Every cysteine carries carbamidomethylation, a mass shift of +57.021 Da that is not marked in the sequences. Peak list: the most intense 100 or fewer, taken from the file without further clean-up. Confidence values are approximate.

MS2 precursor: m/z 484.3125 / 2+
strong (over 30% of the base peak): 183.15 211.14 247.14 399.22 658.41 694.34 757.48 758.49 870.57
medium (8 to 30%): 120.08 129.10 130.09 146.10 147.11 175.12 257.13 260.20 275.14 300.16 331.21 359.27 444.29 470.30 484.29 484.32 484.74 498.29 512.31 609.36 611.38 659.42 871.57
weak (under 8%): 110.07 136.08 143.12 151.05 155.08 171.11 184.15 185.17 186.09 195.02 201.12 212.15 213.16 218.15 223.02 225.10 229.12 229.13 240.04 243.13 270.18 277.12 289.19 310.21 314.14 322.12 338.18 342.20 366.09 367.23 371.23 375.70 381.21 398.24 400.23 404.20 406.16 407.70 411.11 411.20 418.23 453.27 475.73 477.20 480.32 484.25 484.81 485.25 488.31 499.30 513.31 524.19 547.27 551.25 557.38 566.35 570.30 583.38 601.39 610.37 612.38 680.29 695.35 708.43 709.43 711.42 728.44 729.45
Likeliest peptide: PLVGLEVIK [0.99]
Modified residues: none | Chemical formula: C46H82N10O12 | Monoisotopic mass: 966.6114 Da | Precursor error: -1.0 ppm | Cleavages seen: 8 of 8 | Measured neutral mass: 966.610 Da | Order not shown by the fragments: none
Fragment assignments: 147.11 is y1; 260.20 is y2; 359.27 is y3; 488.31 is y4; 601.39 is y5; 658.41 is y6; 757.48 is y7; 870.57 is y8; 211.14 is b2; 310.21 is b3; 367.23 is b4; 480.32 is b5; 609.36 is b6; 708.43 is b7; 129.10 is y1-H2O; 130.09 is y1-NH3; 470.30 is y4-H2O; 583.38 is y5-H2O; 183.15 is a2; 484.32 is p 2+; 143.12 is internal GL-CO; 171.11 is internal GL; 185.17 is internal LV-CO; 201.12 is internal EV-CO; 213.16 is internal LV; 229.12 is internal EV; 243.13 is internal LE; 270.18 is internal LVG; 300.16 is internal GLE; 342.20 is internal LEV; 399.22 is internal VGLE; 184.15 is a2 iso1; 212.15 is b2 iso1; 400.23 is internal VGLE iso1; 484.81 is p 2+ iso1; 610.37 is b6 iso1; 659.42 is y6 iso1; 709.43 is b7 iso1; 758.49 is y7 iso1; 871.57 is y8 iso1

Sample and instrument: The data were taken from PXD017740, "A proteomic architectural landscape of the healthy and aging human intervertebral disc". The sample originates from Homo sapiens. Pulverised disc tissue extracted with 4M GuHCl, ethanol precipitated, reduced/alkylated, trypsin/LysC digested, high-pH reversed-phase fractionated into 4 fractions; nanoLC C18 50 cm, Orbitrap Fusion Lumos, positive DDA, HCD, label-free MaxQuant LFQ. Sample conditions: material: intervertebral disc; extract: 4M guanidine hydrochloride extract, tryptic peptides; fraction: high pH reversed-phase fraction 2. enzyme=trypsin. Instrument used: Orbitrap Fusion Lumos. Fragmentation used: HCD.